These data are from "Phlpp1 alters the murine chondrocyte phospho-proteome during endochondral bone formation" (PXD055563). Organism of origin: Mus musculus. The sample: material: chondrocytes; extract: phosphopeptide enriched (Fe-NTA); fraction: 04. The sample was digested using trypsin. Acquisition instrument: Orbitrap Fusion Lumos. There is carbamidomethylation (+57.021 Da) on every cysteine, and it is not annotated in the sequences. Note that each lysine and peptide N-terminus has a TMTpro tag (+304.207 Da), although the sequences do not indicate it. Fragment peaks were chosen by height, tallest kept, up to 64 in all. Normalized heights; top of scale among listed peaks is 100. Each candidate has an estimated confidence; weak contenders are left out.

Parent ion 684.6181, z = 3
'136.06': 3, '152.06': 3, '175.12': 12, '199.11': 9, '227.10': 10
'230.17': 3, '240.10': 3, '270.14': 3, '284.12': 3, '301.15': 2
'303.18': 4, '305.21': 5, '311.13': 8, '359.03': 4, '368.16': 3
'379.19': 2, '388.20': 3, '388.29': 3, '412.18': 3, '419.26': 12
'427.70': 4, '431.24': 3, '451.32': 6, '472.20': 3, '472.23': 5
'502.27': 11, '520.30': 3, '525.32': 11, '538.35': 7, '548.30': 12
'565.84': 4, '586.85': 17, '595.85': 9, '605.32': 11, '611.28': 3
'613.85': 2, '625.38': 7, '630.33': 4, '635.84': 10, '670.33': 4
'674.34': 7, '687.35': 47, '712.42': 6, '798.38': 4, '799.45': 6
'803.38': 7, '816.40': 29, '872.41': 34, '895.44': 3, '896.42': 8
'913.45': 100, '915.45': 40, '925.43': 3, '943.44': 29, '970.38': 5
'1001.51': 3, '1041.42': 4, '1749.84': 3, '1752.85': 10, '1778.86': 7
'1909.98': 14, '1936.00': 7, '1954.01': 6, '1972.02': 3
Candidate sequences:
1. NEGS[Phospho]ES[Phospho]APEGQAQQR [high, 99%]
Mods: phosphorylation on S4 and phosphorylation on S6
Formula: C69[13C]7H125N23[15N]2O37P2
Cleavages seen: 11 of 14
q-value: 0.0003
Neutral mass: 2050.832 Da
Residues whose order the peaks leave open: S4-A7
Labelled peaks:
175.12: y1
199.11: internal-PE-CO
227.10: internal-PE
284.12: internal-PEG
303.18: y2
305.21: whole tag
412.18: internal-PEGQ
419.26: b1
431.24: y3
502.27: y4
520.30: a2
548.30: b2
605.32: b3
611.28: internal-PEGQAQ
630.33: y5
670.33: y6-NH3
674.34: b4-H3PO4
687.35: y6
798.38: y7-H2O
803.38: b5-H3PO4
816.40: y7
895.44: y8-H2O
896.42: y8-NH3
913.45: y8
970.38: b6-H3PO4
1041.42: b7-H3PO4